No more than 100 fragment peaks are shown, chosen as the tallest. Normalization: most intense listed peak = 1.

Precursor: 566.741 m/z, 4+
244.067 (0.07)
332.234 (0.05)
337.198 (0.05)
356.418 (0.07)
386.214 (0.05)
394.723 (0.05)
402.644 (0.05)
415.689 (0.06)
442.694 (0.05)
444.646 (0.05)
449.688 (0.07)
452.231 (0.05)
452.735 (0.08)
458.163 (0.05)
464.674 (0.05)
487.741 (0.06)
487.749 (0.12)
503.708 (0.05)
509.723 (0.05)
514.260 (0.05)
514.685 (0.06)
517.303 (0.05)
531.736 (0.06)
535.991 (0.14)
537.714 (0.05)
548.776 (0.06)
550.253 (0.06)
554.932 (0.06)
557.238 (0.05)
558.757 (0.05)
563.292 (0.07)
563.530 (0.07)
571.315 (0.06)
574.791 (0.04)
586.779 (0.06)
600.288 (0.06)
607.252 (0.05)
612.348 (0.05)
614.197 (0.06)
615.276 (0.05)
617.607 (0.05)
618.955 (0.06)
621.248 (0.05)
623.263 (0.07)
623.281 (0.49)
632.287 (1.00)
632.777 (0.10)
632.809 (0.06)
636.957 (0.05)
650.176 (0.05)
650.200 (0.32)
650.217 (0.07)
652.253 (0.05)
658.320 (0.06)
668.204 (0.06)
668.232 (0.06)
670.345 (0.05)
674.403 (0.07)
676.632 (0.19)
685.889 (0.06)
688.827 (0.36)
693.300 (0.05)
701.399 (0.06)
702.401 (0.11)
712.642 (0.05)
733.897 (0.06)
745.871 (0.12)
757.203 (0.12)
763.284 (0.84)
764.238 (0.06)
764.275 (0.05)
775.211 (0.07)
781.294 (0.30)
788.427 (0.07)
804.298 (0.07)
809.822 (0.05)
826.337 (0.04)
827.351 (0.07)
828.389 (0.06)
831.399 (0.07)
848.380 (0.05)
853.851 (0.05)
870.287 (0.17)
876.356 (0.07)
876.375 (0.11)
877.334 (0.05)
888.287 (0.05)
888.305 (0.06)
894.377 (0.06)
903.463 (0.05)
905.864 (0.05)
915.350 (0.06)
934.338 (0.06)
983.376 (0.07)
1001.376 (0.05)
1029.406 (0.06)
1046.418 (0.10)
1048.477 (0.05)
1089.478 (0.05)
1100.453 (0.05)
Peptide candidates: {"EC(+57.02)C(+57.02)H(+15.99)GDLLEC(+57.02)ADDRADLAK": "70%"}
Measured neutral mass: 2262.935 Da
Assigned peaks: y(6)++ at 337.198, y(7)++ at 394.723, b(7)++ at 444.646, y(8)++ at 452.231, y(9)++ at 487.749, y(5) at 517.303, y(10)-H2O++ at 558.757, y(11)-H2O++ at 623.281, y(11)++ at 632.287, y(12)++ at 688.827, b(6)-H2O at 757.203, b(6) at 775.211, y(7) at 788.427, y(15)++ at 831.399, b(7)-H2O at 870.287, b(7) at 888.305, y(8) at 903.463, b(8)-H2O at 983.376, b(8) at 1001.376

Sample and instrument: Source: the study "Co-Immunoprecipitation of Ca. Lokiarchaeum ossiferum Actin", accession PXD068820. The sample was sourced from Candidatus Lokiarchaeum ossiferum. The sample: material: formaldehyde-crosslinked cell lysate; treatment: IgG beads (control); extract: immunoprecipitation, on-bead digest. Enzymatic digestion was performed using trypsin. Instrument of acquisition: timsTOF HT.